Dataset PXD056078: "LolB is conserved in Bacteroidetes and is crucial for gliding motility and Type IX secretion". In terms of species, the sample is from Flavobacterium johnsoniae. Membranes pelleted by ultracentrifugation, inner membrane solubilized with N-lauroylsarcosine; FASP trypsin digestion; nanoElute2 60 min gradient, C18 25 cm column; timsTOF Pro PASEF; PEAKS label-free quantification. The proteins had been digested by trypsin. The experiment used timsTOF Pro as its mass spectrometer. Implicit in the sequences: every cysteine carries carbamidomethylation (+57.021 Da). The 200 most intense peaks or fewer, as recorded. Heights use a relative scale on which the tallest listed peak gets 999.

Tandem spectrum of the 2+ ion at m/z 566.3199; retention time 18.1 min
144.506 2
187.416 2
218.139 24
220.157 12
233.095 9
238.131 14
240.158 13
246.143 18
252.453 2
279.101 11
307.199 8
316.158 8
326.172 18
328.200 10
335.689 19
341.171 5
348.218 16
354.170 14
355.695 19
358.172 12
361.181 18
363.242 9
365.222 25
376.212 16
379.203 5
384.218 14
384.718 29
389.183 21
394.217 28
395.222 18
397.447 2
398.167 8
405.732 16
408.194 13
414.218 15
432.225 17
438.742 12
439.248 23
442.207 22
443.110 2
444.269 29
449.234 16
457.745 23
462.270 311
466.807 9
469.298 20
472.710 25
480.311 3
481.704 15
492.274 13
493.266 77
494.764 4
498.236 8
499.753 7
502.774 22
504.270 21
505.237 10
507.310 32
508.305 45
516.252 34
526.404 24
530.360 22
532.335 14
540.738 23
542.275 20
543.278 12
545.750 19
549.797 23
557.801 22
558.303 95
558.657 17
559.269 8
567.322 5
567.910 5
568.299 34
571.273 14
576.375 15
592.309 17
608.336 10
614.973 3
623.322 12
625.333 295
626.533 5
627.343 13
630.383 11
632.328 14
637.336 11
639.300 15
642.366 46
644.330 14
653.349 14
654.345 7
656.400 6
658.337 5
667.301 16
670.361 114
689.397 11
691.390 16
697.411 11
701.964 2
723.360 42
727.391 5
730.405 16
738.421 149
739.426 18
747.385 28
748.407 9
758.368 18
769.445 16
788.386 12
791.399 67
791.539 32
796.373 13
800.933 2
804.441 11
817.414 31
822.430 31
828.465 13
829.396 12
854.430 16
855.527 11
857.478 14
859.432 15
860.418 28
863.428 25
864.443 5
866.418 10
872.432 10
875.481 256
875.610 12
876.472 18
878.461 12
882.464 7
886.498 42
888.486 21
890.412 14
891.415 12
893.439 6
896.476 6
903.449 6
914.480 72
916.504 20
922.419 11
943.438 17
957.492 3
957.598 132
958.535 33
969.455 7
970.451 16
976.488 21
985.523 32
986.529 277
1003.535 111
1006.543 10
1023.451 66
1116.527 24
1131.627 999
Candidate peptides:
1. KQHIYPFAK (0.99)
Mods: none; Molecular formula: C55H82N14O12; Calculated mass: 1130.6237 Da; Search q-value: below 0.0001; Measured neutral mass: 1130.625 Da; Stretches of unproven order: none
Assigned peaks: [(335.689, "b5²⁺"), (365.222, "y3"), (376.212, "b3-H2O"), (384.218, "b6²⁺"), (394.217, "b3"), (408.194, "int(YPF)"), (449.234, "b7-NH3²⁺"), (457.745, "b7²⁺"), (462.270, "y4"), (493.266, "b8²⁺"), (507.310, "b4"), (542.275, "int(QHIY)"), (543.278, "int(QHIY) iso1"), (557.801, "precursor-NH3²⁺"), (625.333, "y5"), (653.349, "b5-NH3"), (670.361, "b5"), (738.421, "y6"), (739.426, "y6 iso1"), (875.481, "y7"), (886.498, "a7"), (896.476, "b7-H2O"), (914.480, "b7"), (985.523, "b8"), (986.529, "y8-NH3"), (1003.535, "y8"), (1131.627, "precursor")]